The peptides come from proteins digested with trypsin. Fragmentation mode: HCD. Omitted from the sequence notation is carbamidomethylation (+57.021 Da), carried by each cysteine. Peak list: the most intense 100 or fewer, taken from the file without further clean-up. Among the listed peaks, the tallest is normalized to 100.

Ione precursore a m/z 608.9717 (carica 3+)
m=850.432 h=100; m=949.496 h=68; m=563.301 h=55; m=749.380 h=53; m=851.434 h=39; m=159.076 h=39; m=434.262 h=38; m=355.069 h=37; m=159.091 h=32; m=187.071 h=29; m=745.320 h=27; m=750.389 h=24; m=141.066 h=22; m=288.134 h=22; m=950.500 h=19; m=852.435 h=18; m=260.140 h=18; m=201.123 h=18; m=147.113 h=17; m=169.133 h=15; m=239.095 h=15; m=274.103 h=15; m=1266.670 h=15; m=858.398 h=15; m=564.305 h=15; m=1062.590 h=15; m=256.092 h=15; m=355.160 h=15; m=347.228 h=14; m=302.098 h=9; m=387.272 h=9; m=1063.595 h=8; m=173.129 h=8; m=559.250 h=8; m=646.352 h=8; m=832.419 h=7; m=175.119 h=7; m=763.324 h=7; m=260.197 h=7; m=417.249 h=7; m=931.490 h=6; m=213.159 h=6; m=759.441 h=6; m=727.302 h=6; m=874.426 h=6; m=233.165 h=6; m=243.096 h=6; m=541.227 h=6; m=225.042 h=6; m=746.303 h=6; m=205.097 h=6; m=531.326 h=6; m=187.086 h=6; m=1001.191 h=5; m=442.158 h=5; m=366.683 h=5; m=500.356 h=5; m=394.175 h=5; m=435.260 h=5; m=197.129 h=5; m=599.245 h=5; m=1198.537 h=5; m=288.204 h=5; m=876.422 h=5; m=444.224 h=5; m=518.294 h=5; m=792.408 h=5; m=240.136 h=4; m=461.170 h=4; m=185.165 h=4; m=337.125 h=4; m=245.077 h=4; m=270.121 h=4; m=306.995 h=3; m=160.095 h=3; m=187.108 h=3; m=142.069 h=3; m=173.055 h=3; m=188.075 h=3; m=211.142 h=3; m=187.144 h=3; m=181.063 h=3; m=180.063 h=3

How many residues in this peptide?
The peptide has 17 residues.

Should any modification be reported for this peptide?
No, none to report.

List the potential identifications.
GEDGTVGFIVTWESSLK
Assignment confidence: 0.99

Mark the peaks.
147.113 y1; 260.197 y2; 347.228 y3; 434.262 y4; 563.301 y5; 749.380 y6; 850.432 y7; 949.496 y8; 1062.590 y9; 1266.670 y11; 187.071 b2; 302.098 b3; 763.324 b8; 876.422 b9; 366.683 y6-NH3 2+; 832.419 y7-H2O; 931.490 y8-H2O; 442.158 b5-H2O; 541.227 b6-H2O; 745.320 b8-H2O; 858.398 b9-H2O; 159.076 a2; 274.103 a3; 173.055 internal DG; 173.129 internal TV-CO; 185.165 internal IV-CO; 201.123 internal TV; 205.097 internal GF; 213.159 internal IV; 245.077 internal ED; 260.140 internal TW-CO; 270.121 internal TW-H2O; 288.134 internal TW; 417.249 internal VGFI; 159.091 W immonium; 160.095 W immonium isotope; 564.305 y5 isotope; 750.389 y6 isotope; 851.434 y7 isotope; 852.435 y7 2nd isotope; 950.500 y8 isotope; 1063.595 y9 isotope

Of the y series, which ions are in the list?
y1, y2, y3, y4, y5, y6, y7, y8, y9 and y11.

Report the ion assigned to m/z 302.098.
The identity of the m/z 302.098 peak is b3: the first 3 residues (GED), charge 1+.

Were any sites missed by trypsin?
There are none.